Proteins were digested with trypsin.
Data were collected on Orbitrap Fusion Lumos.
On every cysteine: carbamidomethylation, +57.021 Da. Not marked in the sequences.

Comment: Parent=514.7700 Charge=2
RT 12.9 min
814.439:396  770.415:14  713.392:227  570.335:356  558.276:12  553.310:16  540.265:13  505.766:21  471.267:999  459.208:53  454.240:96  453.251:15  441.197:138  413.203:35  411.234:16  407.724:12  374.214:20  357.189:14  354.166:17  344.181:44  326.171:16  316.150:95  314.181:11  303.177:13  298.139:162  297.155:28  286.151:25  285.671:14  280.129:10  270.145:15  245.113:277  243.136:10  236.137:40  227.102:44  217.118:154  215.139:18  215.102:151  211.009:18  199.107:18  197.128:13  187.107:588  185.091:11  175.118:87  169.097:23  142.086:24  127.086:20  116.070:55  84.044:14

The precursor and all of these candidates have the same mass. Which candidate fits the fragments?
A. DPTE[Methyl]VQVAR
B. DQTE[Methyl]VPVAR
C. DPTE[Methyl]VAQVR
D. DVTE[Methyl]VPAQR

Result: D, DVTE[Methyl]VPAQR.

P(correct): 90%
Ion assignments: 471.267 = y(4), 187.107 = a(2), 814.439 = y(7), 570.335 = y(5), 245.113 = internal TE[Methyl], 713.392 = y(6), 298.139 = b(3)-H2O, 217.118 = internal TE[Methyl]-CO, 215.102 = b(2), 441.197 = b(4)-H2O, 454.240 = y(4)-NH3, 316.150 = b(3), 175.118 = y(1), 459.208 = b(4), 227.102 = internal TE[Methyl]-H2O, 344.181 = internal VTE[Methyl], 236.137 = y(4)²⁺, 297.155 = internal PAQ, 286.151 = y(2)-NH3, 169.097 = internal PA, 505.766 = p-H2O²⁺, 374.214 = y(3), 215.139 = internal E[Methyl]V-CO, 553.310 = y(5)-NH3, 326.171 = internal VTE[Methyl]-H2O, 84.044 = immonium Q-NH3, 357.189 = y(3)-NH3, 285.671 = y(5)²⁺, 303.177 = y(2), 540.265 = b(5)-H2O, 197.128 = internal VP, 407.724 = y(7)²⁺, 558.276 = b(5), 243.136 = internal E[Methyl]V